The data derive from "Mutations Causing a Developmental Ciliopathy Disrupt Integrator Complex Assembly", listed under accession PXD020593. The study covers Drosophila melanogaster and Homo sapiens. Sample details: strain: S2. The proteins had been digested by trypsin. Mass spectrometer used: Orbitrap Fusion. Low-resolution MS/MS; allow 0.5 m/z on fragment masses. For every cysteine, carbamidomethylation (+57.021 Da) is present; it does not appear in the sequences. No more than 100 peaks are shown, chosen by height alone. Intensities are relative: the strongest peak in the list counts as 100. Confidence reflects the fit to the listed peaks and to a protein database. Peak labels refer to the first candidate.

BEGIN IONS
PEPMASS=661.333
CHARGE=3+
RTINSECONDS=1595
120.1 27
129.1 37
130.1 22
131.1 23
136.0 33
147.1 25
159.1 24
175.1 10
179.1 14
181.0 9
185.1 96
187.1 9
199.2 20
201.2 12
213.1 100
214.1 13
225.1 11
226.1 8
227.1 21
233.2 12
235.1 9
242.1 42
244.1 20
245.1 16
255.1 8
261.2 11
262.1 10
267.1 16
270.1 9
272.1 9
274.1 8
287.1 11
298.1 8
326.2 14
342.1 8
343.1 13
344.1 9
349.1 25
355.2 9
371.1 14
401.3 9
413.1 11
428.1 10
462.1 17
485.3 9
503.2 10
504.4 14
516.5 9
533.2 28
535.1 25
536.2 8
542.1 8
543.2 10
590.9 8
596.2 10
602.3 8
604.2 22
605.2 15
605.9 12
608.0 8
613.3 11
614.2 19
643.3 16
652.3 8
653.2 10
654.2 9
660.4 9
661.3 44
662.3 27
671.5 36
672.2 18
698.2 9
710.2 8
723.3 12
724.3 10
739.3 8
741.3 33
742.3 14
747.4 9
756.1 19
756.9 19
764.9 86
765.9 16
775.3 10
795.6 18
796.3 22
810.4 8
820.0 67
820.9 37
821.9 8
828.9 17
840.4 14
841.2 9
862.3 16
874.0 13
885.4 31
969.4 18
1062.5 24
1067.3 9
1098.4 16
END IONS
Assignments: 147.1 [y1]; 262.1 [y2]; 349.1 [y3]; 462.1 [y4]; 533.2 [y5]; 604.2 [y6]; 741.3 [y7]; 840.4 [y8]; 969.4 [y9]; 485.3 [y9++]; 1098.4 [y10]; 614.2 [y11++]; 671.5 [y12++]; 764.9 [y13++]; 828.9 [y14++]; 885.4 [y15++]; 590.9 [y15+++]; 213.1 [b2]; 326.2 [b3]; 129.1 [y1-H2O]; 244.1 [y2-H2O]; 723.3 [y7-H2O]; 185.1 [a2]; 298.1 [a3]; 159.1 [imm. W]; 742.3 [y7 isotope]; 841.2 [y8 isotope]
Possible identities:
  VLLQWDEEEVHAALSDK | 99%
Modifications: none
Calculated monoisotopic mass: 1980.9793 Da
Matched intensity: 41%
Backbone bonds with an ion: 15 of 16
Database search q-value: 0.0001
Source protein: Cell division control protein (cdc6, Q06K04)
Location: 631-647
Observed mass: 1980.977 Da
Residues whose order the peaks leave open: V1-L2